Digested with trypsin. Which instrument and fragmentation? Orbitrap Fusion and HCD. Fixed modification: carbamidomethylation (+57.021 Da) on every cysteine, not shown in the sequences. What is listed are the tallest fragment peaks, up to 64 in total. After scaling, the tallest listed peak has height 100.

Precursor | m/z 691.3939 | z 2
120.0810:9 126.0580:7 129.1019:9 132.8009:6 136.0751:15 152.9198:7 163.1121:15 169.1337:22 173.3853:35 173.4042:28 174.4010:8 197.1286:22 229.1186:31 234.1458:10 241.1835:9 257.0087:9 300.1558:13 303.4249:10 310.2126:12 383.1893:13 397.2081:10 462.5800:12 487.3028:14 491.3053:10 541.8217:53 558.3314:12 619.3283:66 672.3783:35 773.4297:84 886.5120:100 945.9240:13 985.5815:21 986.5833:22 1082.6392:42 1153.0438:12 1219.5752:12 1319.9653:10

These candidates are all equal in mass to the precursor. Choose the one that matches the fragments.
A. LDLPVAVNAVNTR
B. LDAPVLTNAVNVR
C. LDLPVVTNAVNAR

Option B. Looking at matched b and y ions, we get 2 for A, 11 for B and 1 for C.

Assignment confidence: firm
Assignments: 487.3028 y4; 558.3314 y5; 672.3783 y6; 773.4297 y7; 886.5120 y8; 985.5815 y9; 1082.6392 y10; 541.8217 y10++; 229.1186 b2; 300.1558 b3; 397.2081 b4; 169.1337 internal-PV-CO; 197.1286 internal-PV; 310.2126 internal-PVL; 986.5833 y9 isotope